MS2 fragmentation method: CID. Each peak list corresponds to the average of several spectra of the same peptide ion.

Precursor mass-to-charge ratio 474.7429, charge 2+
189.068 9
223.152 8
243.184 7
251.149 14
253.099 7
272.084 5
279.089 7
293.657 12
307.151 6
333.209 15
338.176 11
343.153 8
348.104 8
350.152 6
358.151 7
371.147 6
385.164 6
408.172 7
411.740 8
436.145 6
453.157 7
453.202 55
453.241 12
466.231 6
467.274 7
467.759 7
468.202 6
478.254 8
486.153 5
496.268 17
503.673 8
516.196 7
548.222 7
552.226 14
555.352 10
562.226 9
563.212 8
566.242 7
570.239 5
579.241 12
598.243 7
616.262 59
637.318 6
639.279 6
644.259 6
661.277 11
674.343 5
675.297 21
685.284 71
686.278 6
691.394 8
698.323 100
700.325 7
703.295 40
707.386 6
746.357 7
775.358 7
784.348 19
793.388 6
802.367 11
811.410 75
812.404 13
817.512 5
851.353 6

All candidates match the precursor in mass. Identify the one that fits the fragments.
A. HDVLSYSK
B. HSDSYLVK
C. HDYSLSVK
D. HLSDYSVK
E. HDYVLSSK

Answer: D
Matches (b and y ions) = 3 for A, 3 for B, 6 for C, 10 for D and 3 for E.

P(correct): 0.99
Assigned peaks: a2 (223.15), b2 (251.15), int DY (279.09), y3 (333.21), b3 (338.18), int SDYS (453.16), b4 (453.20), precursor-17^2 (466.23), y4-18 (478.25), y4 (496.27), b5-18 (598.24), b5 (616.26), a6 (675.30), b6-18 (685.28), b6-18 13C (686.28), y6 (698.32), b6 (703.30), b7-18 (784.35), y7-18 (793.39), b7 (802.37), y7 (811.41), y7 13C (812.40)